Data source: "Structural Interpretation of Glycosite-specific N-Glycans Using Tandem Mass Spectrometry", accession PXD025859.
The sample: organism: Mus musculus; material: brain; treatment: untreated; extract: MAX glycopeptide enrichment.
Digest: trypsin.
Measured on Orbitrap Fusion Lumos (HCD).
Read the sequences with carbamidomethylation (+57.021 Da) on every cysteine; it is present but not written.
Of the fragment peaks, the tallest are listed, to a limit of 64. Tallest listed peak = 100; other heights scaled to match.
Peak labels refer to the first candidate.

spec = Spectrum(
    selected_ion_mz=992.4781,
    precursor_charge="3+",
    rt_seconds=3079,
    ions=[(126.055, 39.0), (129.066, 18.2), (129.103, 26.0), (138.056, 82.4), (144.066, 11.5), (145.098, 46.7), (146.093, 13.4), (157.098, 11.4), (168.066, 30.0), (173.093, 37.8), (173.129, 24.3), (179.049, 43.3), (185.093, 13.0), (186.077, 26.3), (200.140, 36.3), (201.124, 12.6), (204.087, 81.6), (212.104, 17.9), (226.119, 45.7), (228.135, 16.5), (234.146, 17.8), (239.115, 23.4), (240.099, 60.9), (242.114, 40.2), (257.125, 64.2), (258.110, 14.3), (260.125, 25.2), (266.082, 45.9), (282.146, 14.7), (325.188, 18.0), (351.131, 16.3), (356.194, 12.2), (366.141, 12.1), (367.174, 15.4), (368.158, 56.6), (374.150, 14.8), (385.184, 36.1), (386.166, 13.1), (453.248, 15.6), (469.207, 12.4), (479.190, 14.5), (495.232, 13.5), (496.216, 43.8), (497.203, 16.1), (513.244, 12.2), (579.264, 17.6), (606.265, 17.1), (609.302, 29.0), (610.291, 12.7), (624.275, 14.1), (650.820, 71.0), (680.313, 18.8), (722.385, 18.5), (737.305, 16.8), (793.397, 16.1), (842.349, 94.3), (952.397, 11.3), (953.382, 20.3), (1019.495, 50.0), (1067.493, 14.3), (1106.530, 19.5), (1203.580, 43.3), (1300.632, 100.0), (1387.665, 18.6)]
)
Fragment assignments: -
Peptide matches: no confident match
Measured neutral mass: 2974.412 Da